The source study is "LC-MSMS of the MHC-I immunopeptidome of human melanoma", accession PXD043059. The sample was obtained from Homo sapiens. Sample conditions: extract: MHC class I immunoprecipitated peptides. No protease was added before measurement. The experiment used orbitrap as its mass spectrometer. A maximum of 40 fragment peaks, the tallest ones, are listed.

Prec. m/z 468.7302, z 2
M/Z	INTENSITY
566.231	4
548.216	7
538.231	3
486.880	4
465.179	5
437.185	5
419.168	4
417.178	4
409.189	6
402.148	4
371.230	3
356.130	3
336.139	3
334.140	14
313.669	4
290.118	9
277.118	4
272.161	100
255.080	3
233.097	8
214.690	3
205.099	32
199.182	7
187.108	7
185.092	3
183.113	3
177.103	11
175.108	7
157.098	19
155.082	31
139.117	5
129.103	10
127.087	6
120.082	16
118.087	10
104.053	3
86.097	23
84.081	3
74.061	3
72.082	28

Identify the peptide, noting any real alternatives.
TMGFEVPGV - 99%

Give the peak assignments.
  72.08 immonium V
  74.06 a1
  104.05 immonium M
  118.09 y1
  120.08 immonium F
  127.09 PG-CO internal
  155.08 PG internal
  157.10 y2-H2O
  175.11 y2
  205.10 a2
  233.10 b2
  272.16 y3
  277.12 FE internal
  290.12 b3
  334.14 GFE internal
  336.14 MGF internal
  371.23 y4
  409.19 a4
  437.19 b4
  465.18 MGFE internal
  538.23 a5
  548.22 b5-H2O
  566.23 b5

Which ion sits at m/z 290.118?
mz=290.118; ion=b3; description=the first 3 residues (TMG), charge 1+

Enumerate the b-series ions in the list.
b2, b3, b4 and b5.

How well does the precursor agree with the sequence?
With a calculated m/z of 468.7284, the error comes to +3.8 ppm.